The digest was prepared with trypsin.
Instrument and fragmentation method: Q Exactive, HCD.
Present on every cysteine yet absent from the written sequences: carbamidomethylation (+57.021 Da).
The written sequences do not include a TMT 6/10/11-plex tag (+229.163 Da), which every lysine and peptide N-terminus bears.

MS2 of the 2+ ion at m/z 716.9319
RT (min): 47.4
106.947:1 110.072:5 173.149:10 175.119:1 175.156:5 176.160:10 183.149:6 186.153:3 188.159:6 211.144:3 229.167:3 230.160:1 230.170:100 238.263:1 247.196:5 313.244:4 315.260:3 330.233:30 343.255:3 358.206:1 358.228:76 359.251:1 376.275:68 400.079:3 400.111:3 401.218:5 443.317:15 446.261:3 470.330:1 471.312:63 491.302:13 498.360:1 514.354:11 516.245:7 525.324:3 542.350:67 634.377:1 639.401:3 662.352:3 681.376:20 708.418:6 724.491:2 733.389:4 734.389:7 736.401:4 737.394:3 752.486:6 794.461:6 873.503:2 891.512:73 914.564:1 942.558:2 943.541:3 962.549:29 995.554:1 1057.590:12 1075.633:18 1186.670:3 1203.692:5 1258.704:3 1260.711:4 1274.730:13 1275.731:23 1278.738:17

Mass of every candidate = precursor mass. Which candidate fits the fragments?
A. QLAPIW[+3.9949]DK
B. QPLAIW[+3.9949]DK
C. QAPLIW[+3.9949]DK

Option A.

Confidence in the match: good
Assignments: int PI-CO = 183.149, int PI = 211.144, intact tag = 230.170, a1 = 330.233, b1 = 358.228, y1-NH3 = 359.251, y1 = 376.275, int PIW[+3.9949] = 401.218, a2 = 443.317, y5++ = 446.261, b2 = 471.312, y2 = 491.302, a3 = 514.354, int PIW[+3.9949]D = 516.245, b3-NH3 = 525.324, b3 = 542.350, b4 = 639.401, y3 = 681.376, precursor-NH3++ = 708.418, a5 = 724.491, b5 = 752.486, y4 = 794.461, y5-H2O = 873.503, y5 = 891.512, a6 = 914.564, b6 = 942.558, y6 = 962.549, b7 = 1057.590, y7 = 1075.633